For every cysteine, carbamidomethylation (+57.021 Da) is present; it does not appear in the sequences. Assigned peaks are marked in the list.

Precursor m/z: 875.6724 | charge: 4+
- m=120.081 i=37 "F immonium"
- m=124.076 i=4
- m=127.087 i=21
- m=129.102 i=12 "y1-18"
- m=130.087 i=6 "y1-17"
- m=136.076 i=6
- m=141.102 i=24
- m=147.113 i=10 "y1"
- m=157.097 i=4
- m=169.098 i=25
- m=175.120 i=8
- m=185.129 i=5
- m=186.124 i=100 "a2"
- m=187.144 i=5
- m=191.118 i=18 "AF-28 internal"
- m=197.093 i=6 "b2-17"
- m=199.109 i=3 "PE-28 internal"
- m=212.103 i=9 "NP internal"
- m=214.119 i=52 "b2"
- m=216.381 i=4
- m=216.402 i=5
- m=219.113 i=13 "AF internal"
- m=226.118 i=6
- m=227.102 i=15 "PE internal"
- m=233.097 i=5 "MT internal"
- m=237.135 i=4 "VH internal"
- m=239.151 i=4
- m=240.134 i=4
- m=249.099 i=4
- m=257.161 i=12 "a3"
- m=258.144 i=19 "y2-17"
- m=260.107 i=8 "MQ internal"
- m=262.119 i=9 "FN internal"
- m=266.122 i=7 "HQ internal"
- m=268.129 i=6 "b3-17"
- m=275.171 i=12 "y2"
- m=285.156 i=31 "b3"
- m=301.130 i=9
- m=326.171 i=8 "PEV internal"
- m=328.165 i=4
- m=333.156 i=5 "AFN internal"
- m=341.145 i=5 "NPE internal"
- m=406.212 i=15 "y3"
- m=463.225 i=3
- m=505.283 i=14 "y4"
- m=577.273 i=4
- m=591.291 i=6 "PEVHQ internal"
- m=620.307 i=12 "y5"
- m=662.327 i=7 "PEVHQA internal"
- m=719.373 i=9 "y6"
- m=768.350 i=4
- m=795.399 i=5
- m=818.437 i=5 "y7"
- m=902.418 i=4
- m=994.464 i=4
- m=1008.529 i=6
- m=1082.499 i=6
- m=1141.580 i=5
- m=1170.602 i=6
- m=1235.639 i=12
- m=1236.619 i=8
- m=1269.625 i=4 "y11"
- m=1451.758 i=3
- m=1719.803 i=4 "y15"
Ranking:
  NVAFNPEVHQAMTLIDSPEHEANHVVDVMQK (confidence 90%)
Elemental formula: C151H235N43O49S2; Calculated mass: 3498.6660 Da; Matched intensity: 70%; Backbone bonds with an ion: 11 of 30; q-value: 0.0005; Precursor neutral mass: 3498.660 Da

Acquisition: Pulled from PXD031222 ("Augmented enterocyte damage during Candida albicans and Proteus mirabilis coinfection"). Organisms in this study: Candida albicans and Proteus mirabilis HI4320. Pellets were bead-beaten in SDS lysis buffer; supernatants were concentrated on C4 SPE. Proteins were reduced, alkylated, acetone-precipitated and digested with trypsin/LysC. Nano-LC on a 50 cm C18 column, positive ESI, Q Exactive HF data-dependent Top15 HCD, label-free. Enzyme: trypsin. MS instrument: Q Exactive HF.